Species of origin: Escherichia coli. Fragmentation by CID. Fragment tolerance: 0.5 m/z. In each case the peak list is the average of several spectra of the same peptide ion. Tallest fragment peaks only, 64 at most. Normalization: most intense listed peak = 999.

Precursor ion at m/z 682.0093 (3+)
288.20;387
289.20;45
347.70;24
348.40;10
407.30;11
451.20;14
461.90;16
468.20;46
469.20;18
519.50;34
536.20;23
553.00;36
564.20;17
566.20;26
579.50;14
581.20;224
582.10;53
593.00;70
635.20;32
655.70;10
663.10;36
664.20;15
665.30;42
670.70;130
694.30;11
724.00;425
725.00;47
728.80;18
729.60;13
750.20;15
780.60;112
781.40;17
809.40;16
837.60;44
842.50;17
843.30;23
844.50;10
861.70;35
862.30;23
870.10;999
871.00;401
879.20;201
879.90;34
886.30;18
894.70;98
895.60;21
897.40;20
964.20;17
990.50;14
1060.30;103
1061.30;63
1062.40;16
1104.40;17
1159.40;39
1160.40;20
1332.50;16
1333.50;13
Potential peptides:
  QQNNIVYFDLDKYDIR (near certain, 99%)
Modified residues: none
Chemical formula: C92H138N24O29
Calculated monoisotopic mass: 2043.0062 Da
Cleavages seen: 9 of 15
Protein match: Peptidoglycan-associated lipoprotein (pal, P0A912)
Protein positions: 66-81
Organism: Escherichia coli
What each peak is: {"288.20": "y2+", "566.20": "y4+", "347.70": "y5++", "519.50": "y8++", "593.00": "y9++", "724.00": "y11++", "780.60": "y12++", "837.60": "y13++", "894.70": "y14++", "879.20": "b14++", "665.30": "y10-H2O++", "468.20": "b4-NH3+", "581.20": "b5-NH3+", "843.30": "b7-NH3+", "870.10": "b14-H2O++", "469.20": "b4-NH3+ isotope", "582.10": "b5-NH3+ isotope"}